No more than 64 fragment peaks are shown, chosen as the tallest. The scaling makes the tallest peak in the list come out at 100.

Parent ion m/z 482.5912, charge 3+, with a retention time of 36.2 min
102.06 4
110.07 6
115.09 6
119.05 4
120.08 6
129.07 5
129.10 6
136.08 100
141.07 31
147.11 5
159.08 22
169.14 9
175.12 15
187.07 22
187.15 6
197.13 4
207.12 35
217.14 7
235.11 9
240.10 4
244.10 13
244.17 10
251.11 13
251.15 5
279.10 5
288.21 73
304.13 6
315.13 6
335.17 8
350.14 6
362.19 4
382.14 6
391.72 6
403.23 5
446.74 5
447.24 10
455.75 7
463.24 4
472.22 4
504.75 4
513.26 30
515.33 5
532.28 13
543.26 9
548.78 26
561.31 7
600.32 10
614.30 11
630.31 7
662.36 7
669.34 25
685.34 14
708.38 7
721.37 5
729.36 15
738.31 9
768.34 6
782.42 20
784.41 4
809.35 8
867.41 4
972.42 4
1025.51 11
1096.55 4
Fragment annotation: 102.06 Imm-E, 129.10 y1-H2O, 147.11 y1, 244.17 y2, 472.22 b4, 515.33 y5, 543.26 b5, 614.30 b6, 662.36 y6, 685.34 b7, 784.41 b8
Candidate: RADEAAAVM[Oxidation]GLTPK, probability 0.90
Formula: C60H104N18O21S; Theoretical neutral mass: 1444.7344 Da; Matched intensity: 10%; Bonds covered: 8 of 13; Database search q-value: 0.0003

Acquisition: Experimental condition: material: bacterial cells; medium: meat simulation medium; time: exponential growth phase. enzyme=trypsin. Measured on Q Exactive HF-X (HCD).